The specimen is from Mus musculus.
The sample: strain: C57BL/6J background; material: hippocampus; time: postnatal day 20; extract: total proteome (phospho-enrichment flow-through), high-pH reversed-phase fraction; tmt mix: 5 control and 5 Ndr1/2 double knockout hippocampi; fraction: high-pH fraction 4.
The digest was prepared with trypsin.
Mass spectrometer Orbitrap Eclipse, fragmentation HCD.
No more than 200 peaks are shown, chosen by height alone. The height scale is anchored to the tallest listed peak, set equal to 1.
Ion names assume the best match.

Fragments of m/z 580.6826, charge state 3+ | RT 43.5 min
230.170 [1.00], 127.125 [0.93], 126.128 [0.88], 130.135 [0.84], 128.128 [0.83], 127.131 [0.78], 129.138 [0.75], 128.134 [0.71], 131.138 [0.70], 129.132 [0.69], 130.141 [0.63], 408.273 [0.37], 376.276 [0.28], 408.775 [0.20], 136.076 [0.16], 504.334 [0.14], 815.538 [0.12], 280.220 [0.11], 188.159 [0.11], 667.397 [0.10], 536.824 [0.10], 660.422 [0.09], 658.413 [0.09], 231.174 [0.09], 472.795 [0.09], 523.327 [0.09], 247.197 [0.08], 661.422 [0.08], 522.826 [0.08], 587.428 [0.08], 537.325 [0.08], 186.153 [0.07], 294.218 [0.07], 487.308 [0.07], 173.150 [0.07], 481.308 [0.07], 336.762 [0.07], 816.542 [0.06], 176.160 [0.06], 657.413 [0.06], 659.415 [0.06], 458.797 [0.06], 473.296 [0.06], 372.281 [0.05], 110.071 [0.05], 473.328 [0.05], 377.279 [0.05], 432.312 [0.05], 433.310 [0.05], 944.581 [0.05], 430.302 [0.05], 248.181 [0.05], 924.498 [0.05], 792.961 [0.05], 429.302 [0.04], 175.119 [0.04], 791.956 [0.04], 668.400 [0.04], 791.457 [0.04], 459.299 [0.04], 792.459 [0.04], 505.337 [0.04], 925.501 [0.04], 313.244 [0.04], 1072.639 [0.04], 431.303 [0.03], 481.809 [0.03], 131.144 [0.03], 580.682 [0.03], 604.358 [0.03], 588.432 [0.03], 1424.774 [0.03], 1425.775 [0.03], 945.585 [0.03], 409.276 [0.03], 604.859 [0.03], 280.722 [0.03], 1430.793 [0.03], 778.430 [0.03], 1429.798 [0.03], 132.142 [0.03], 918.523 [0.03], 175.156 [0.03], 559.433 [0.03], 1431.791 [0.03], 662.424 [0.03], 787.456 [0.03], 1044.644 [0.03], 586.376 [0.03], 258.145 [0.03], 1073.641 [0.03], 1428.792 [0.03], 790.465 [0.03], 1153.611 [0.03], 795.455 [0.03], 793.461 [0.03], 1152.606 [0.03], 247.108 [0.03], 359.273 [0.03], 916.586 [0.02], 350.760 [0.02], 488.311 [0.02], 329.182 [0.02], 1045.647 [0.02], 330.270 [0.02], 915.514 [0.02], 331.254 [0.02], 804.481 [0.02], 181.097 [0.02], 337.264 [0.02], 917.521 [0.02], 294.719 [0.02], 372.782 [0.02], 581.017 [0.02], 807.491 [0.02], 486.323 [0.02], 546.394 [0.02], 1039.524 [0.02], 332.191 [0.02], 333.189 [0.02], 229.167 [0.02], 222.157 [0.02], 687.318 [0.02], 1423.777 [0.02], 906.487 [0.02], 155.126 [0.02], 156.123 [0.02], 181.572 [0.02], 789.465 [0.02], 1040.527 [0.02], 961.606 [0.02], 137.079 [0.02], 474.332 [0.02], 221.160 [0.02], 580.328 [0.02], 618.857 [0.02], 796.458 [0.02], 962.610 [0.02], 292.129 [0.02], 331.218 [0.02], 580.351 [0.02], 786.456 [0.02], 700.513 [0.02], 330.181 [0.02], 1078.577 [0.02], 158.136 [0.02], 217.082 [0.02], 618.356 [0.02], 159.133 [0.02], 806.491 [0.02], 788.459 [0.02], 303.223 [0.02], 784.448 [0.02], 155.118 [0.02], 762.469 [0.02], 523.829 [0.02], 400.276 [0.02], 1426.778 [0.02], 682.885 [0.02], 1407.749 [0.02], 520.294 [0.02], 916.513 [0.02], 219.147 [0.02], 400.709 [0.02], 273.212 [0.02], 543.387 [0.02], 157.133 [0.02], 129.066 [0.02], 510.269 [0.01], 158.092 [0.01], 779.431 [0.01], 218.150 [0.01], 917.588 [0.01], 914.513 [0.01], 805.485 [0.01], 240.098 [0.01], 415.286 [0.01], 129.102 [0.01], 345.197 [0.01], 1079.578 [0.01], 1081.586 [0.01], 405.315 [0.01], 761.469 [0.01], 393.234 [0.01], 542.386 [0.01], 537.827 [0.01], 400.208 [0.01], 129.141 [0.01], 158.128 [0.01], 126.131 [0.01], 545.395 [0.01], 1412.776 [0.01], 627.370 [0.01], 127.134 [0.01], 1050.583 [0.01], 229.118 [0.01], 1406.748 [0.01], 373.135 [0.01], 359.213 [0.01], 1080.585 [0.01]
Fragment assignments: 376.276: y1, 504.334: y2, 667.397: y3, 795.455: y4, 924.498: y5, 1039.524: y6, 1152.606: y7, 587.428: b1, 294.218: b1(2+), 700.513: b2, 350.760: b2(2+), 815.538: b3, 408.273: b3(2+), 944.581: b4, 472.795: b4(2+), 1072.639: b5, 536.824: b5(2+), 618.356: b6(2+), 486.323: y2-H2O, 487.308: y2-NH3, 778.430: y4-NH3, 906.487: y5-H2O, 559.433: a1, 916.586: a4, 1044.644: a5, 580.351: precursor(3+), 373.135: internal DEQ, 136.076: immonium Y, 230.170: whole tag, 126.128: tag reporter, 126.131: tag reporter, 127.125: tag reporter, 127.131: tag reporter, 127.134: tag reporter, 128.128: tag reporter, 128.134: tag reporter, 129.132: tag reporter, 129.138: tag reporter, 129.141: tag reporter, 130.135: tag reporter, 130.141: tag reporter, 131.138: tag reporter, 131.144: tag reporter, 132.142: tag reporter+i, 137.079: immonium Y+i, 231.174: whole tag+i, 294.719: b1(2+)+i, 377.279: y1+i, 408.775: b3(2+)+i, 409.276: b3(2+)+2i, 473.296: b4(2+)+i, 488.311: y2-NH3+i, 505.337: y2+i, 537.325: b5(2+)+i, 537.827: b5(2+)+2i, 580.682: precursor(3+)+i, 581.017: precursor(3+)+2i, 588.432: b1+i, 618.857: b6(2+)+i, 668.400: y3+i, 779.431: y4-NH3+i, 796.458: y4+i, 816.542: b3+i, 917.588: a4+i, 925.501: y5+i, 945.585: b4+i, 1040.527: y6+i, 1045.647: a5+i, 1073.641: b5+i, 1153.611: y7+i
Hits:
#1 (+229.16)-K(+229.16)LDEQYQK(+229.16) as its M+1 isotope 0.90
Calculated monoisotopic mass: 1738.0234 Da
Explained intensity: 75%